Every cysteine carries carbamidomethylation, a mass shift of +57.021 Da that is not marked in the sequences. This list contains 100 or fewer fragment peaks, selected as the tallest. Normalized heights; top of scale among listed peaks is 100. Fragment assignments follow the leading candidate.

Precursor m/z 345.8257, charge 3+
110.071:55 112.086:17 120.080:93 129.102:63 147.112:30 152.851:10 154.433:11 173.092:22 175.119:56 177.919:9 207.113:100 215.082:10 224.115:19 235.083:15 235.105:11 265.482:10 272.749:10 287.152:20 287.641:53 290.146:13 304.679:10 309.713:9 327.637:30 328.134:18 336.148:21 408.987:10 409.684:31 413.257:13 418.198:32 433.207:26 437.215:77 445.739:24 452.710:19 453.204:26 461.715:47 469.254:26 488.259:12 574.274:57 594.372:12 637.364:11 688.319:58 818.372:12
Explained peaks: 175.12 is y1 | 290.15 is y2 | 437.22 is y3 | 574.27 is y4 | 287.64 is y4(2+) | 688.32 is y5 | 418.20 is y6(2+) | 461.72 is y7(2+) | 336.15 is y5-NH3(2+) | 409.68 is y6-NH3(2+) | 452.71 is y7-H2O(2+) | 453.20 is y7-NH3(2+) | 173.09 is a2 | 110.07 is immonium H | 112.09 is immonium R-NH3 | 120.08 is immonium F
First choice: (ac)-ASFNHFDR - 99%
Modifications: acetylation on the N-terminus
Precursor mass error: -1.7 ppm
Observed mass: 1034.455 Da
Order not fixed by the main ion series: none

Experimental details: Origin (species): Homo sapiens. The protease used was trypsin. Tandem mass spectra were obtained by HCD.